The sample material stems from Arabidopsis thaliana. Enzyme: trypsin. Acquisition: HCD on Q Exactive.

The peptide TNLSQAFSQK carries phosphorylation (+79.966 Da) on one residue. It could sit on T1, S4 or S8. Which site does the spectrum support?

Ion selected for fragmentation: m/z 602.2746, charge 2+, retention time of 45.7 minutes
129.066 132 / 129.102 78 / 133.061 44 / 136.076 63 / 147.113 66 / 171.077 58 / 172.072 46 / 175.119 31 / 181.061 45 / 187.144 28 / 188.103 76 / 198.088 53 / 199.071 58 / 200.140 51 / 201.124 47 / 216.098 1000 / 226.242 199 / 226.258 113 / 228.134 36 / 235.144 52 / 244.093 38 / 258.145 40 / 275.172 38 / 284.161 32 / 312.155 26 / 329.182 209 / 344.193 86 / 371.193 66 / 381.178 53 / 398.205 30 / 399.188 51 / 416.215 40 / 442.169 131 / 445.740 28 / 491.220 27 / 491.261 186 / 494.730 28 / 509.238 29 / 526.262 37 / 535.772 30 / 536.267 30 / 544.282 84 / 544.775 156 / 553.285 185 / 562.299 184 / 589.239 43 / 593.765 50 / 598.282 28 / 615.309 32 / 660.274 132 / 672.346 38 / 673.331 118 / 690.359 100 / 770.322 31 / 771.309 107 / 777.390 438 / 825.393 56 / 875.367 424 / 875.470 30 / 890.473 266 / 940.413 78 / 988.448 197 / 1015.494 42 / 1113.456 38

The modified residue is S8: TNLSQAFS[Phospho]QK. Checked against y(3) at 442.169, y(4) at 589.239 and y(5) at 660.274: S8 fits, no fit for S4. Looking at b(2) at 216.098, b(3) at 329.182 and y(7) at 875.367, the match is with S8, not with T1.

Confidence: 99%
Annotation: 216.098 (b(2)), 777.390 (y(7)-H3PO4), 875.367 (y(7)), 890.473 (y(8)-H3PO4), 329.182 (b(3)), 988.448 (y(8)), 491.261 (y(4)-H3PO4), 553.285 (parent-H3PO4(2+)), 562.299 (y(5)-H3PO4), 660.274 (y(5)), 442.169 (y(3)), 771.309 (y(6)-NH3), 690.359 (y(6)-H3PO4), 344.193 (y(3)-H3PO4), 129.102 (y(1)-H2O), 188.103 (a(2)), 147.113 (y(1)), 199.071 (b(2)-NH3), 198.088 (b(2)-H2O), 200.140 (int. NL-CO), 399.188 (b(4)-NH3), 593.765 (parent-NH3(2+)), 201.124 (int. LS), 589.239 (y(4)), 416.215 (b(4)), 258.145 (y(2)-NH3), 275.172 (y(2)), 526.262 (b(5)-H2O), 228.134 (int. NL), 615.309 (b(6)), 770.322 (y(6)-H2O), 398.205 (b(4)-H2O), 494.730 (y(8)(2+)), 598.282 (b(6)-NH3), 445.740 (y(8)-H3PO4(2+)), 312.155 (b(3)-NH3)